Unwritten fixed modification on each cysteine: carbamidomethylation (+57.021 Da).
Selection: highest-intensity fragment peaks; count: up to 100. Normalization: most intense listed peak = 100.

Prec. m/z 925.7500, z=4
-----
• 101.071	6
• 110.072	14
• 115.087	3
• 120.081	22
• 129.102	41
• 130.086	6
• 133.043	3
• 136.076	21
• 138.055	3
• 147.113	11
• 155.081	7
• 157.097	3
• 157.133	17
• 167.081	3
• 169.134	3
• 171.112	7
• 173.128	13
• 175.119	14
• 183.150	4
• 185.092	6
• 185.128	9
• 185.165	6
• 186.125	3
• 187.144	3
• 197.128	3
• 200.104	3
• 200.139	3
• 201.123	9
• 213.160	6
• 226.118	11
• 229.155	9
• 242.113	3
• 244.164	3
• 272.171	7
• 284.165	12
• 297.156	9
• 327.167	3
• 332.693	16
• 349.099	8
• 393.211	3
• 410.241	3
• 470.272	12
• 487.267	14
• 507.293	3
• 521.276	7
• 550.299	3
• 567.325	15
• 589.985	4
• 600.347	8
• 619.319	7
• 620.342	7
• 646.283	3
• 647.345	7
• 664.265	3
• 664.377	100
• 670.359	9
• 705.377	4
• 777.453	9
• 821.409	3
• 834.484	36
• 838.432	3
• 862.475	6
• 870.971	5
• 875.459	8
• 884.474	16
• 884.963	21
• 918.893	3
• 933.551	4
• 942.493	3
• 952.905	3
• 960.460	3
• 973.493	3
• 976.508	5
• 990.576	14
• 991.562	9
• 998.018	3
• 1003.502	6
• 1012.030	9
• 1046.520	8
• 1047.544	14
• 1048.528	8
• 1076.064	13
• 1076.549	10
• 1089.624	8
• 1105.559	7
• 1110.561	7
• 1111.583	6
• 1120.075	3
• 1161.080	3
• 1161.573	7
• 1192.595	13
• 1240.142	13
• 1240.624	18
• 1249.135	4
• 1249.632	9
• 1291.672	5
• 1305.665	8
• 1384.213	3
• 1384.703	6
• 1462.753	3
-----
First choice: RRLEDQAATPTGLGSLTPSAAGSTASLVGVGLPPPTPR isolated at M+1 (90%)
Modifications: none; Chemical formula: C159H268N48O53; Protein's organism: Homo sapiens; Residues the ladder does not order: R1-D5, Q6-T9, P10-L13, G14-T17, P18-S19, S23-S26, P35-T36
Ions assigned: 175.119 [y1]; 272.171 [y2]; 470.272 [y4]; 567.325 [y5]; 284.165 [y5^2]; 664.377 [y6]; 332.693 [y6^2]; 777.453 [y7]; 834.484 [y8]; 933.551 [y9]; 990.576 [y10]; 1089.624 [y11]; 670.359 [b5]; 521.276 [b9^2]; 705.377 [b13^2]; 884.474 [b17^2]; 589.985 [b17^3]; 976.508 [b19^2]; 1012.030 [b20^2]; 1047.544 [b21^2]; 1076.064 [b22^2]; 1249.135 [b26^2]; 1305.665 [b27^2]; 550.299 [y5-NH3]; 647.345 [y6-NH3]; 327.167 [b5-NH3^2]; 875.459 [b17-H2O^2]; 1003.502 [b20-NH3^2]; 1110.561 [b23-H2O^2]; 1161.080 [b24-H2O^2]; 1161.573 [b24-NH3^2]; 1240.142 [b26-H2O^2]; 1240.624 [b26-NH3^2]; 129.102 [int. VG-CO]; 157.097 [int. VG]; 167.081 [int. PS-H2O]; 171.112 [int. GL]; 173.128 [int. SL-CO]; 185.092 [int. PS]; 185.165 [int. LV-CO]; 200.104 [int. QA]; 201.123 [int. SL]; 213.160 [int. LV]; 393.211 [int. PPPT]; 101.071 [imm Q]; 1249.632 [b26^2 13C]

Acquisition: The biological material was derived from Homo sapiens. Recorded for this sample: material: fibroblast cells; treatment: interleukin 1-beta; extract: nuclear protein fraction; method: data-dependent LC-MS/MS, Q Exactive, label-free. The peptides result from digestion with trypsin. The fragments were produced by HCD.